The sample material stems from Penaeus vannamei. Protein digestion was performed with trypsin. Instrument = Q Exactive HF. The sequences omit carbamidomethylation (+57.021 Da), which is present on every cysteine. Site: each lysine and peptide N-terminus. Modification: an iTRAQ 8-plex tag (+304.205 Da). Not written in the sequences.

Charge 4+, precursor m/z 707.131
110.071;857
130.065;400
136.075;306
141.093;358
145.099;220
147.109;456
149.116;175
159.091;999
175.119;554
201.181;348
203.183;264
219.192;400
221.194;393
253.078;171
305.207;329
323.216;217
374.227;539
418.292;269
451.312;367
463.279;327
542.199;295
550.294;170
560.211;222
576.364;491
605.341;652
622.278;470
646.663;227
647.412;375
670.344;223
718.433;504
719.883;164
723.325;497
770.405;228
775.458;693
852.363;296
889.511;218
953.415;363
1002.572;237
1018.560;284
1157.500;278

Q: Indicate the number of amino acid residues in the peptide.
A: It contains 19 residues.

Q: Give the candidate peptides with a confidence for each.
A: LKEDDDNTHFNAVIPVFSR (99%)

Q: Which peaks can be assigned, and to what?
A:
| m/z | ion |
|---|---|
| 175.119 | y1 |
| 605.341 | y5 |
| 718.433 | y6 |
| 1002.572 | y9 |
| 418.292 | b1 |
| 719.883 | b7^2+ |
| 770.405 | b8^2+ |
| 646.663 | b11^3+ |
| 670.344 | b12^3+ |
| 110.071 | Imm-H |
Likely co-fragmented peptide: SAIAAGWGFTETGSTSDR, charge 3, m/z 706.68; its peaks: b2 463.279, b3 576.364, y6 622.278, y7 723.325, b6 775.458, y8 852.363, y9 953.415, b8 1018.560, y11 1157.500